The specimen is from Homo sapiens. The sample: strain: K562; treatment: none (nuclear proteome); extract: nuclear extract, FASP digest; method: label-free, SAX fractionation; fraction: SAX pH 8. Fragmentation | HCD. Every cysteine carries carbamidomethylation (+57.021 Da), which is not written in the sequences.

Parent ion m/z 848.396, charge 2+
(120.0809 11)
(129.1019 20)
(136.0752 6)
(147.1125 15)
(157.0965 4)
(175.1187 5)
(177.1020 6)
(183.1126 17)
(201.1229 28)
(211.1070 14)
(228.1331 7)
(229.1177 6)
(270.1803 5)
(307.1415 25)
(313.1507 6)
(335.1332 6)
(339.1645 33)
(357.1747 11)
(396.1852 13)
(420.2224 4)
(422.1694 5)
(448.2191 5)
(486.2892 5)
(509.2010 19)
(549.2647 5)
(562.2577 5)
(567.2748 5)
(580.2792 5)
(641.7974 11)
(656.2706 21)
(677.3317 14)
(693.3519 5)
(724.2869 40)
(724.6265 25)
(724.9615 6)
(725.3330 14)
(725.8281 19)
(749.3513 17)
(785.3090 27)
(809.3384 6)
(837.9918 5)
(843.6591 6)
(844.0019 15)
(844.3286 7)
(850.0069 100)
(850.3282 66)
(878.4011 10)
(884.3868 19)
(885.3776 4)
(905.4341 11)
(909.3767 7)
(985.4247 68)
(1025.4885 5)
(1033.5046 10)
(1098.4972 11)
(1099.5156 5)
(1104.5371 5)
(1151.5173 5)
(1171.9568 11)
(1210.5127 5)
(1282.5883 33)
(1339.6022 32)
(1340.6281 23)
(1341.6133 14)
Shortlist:
1. EVQGPSITVEFSDCK, probability 0.99
PTMs: only the fixed ones; Chemical formula: C72H114N18O27S; Monoisotopic mass: 1694.7822 Da; Bond coverage: 12 of 14; Protein: Transformation/transcription domain-associated protein (TRRAP, Q9Y4A5); Residues: 918-932; Species: Homo sapiens; Precursor neutral mass: 1694.777 Da; Order not fixed by the main ion series: E1-V2, P5-S6
Labelled peaks:
985.4247 → y8
339.1645 → b3-H2O
1282.5883 → y11
1339.6022 → y12
201.1229 → a2
785.3090 → y6
307.1415 → y2
656.2706 → y5
129.1019 → y1-H2O
725.8281 → y13-NH3++
509.2010 → y4
884.3868 → y7
147.1125 → y1
211.1070 → b2-H2O
725.3330 → y13-H2O++
396.1852 → b4-H2O
357.1747 → b3
1098.4972 → y9
641.7974 → y11++
120.0809 → imm F
228.1331 → int(VQ)
229.1177 → b2
693.3519 → b7-H2O
422.1694 → y3
580.2792 → b6-H2O